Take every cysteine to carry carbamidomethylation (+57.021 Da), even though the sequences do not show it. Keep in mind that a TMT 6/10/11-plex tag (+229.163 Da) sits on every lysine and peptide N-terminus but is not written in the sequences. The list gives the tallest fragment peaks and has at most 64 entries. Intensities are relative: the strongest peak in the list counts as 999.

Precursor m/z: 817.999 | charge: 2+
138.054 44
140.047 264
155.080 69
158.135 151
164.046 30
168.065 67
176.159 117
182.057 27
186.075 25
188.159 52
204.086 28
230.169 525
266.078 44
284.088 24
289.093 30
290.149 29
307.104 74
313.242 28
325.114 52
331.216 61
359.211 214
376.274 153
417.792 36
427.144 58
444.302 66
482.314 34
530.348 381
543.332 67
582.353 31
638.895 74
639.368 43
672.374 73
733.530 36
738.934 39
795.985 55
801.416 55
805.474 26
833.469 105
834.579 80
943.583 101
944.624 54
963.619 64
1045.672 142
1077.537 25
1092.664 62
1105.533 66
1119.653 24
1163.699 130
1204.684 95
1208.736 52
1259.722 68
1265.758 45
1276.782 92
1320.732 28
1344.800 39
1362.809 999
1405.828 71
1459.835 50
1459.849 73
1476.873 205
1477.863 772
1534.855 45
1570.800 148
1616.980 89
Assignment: EIAEETKK
How sure: 99%
Molecular formula: C64[13C]12H130N13[15N]3O22
Matched intensity: 27%
Cleavages seen: 7 of 7
Protein: Laminin subunit gamma-1 (NEMVEDRAFT_v1g119462, A7SIF3)
Protein's organism: Nematostella vectensis
Identified fragments: 230.169 [whole tag], 331.216 [a1], 359.211 [b1], 376.274 [y1], 444.302 [a2], 482.314 [y4++], 543.332 [b3], 582.353 [y6++], 638.895 [y7++], 672.374 [b4], 733.530 [y2], 801.416 [b5], 834.579 [y3], 963.619 [y4], 1092.664 [y5], 1163.699 [y6], 1259.722 [b7], 1276.782 [y7]

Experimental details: Sample origin: Nematostella vectensis. The sample: material: decellularized mesoglea (extracellular matrix). Proteins were proteolysed with trypsin. Instrument for these spectra: Q Exactive.